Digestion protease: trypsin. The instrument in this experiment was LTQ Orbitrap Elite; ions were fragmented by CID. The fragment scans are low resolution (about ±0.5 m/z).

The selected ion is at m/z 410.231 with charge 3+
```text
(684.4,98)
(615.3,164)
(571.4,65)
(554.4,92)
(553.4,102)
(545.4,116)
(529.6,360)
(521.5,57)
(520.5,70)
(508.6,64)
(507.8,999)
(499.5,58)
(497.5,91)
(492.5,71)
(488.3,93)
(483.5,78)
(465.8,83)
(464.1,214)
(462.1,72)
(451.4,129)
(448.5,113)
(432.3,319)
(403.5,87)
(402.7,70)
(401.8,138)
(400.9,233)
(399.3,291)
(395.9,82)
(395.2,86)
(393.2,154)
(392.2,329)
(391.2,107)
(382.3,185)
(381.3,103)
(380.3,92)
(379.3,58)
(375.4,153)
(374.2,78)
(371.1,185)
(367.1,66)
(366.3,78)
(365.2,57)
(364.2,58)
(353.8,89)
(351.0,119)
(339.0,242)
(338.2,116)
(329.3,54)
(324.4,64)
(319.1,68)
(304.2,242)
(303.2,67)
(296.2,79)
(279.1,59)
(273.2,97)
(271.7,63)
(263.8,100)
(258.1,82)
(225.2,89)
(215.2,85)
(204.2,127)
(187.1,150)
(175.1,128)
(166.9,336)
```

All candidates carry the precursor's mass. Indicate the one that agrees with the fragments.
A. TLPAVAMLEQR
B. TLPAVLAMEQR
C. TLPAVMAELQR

TLPAVAMLEQR, labeled A.

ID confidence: 99%
Peak identities: y1 = 175.1, a2 = 187.1, b2 = 215.2, y2 = 303.2, y5++ = 339.0, y6++ = 374.2, b8++ = 399.3, y3 = 432.3, b9++ = 464.1, y9++ = 507.8, y4 = 545.4, b6 = 553.4, b7 = 684.4